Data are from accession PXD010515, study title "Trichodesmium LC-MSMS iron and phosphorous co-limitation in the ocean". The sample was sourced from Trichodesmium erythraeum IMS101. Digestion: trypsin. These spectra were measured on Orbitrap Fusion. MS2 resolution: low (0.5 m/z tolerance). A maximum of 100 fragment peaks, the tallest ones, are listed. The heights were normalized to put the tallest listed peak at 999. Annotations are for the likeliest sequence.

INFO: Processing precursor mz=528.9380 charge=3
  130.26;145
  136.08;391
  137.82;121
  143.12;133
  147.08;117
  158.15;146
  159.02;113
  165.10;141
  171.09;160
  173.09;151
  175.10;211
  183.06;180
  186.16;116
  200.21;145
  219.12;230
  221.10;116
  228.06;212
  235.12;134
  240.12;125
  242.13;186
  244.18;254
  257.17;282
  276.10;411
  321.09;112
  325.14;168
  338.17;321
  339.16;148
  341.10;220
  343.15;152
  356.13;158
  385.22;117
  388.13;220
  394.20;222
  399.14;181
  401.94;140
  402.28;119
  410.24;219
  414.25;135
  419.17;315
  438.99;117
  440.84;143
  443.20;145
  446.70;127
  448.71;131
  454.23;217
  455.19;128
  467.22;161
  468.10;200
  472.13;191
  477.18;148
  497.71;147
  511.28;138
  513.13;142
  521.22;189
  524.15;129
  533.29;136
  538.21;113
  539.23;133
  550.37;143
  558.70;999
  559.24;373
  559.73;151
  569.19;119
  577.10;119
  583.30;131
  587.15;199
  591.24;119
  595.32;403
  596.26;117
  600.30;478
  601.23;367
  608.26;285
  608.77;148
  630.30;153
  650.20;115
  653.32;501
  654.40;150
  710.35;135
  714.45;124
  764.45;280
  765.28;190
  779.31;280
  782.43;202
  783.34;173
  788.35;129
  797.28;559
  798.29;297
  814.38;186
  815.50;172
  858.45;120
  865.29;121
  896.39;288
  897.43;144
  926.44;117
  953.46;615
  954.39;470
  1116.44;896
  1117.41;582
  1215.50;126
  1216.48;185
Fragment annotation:
175.10  y(1)+
338.17  y(2)+
467.22  y(3)+
595.32  y(4)+
710.35  y(5)+
797.28  y(6)+
896.39  y(7)+
448.71  y(7)++
953.46  y(8)+
477.18  y(8)++
1116.44  y(9)+
558.70  y(9)++
1215.50  y(10)+
608.26  y(10)++
228.06  b(2)+
788.35  b(8)+
321.09  y(2)-NH3+
779.31  y(6)-H2O+
136.08  imm Y
596.26  y(4)+ M+1
798.29  y(6)+ M+1
897.43  y(7)+ M+1
954.39  y(8)+ M+1
1117.41  y(9)+ M+1
Suggested sequence: INAAVYGVSDKEYR - secure
Formula: C70H109N19O23 | Theoretical neutral mass: 1583.7944 Da | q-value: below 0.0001 | Source protein: ABC transporter related (Tery_3407, Q10Z16) | Protein positions: 121-134 | Protein's organism: Trichodesmium erythraeum | Residues whose order the peaks leave open: I1-N2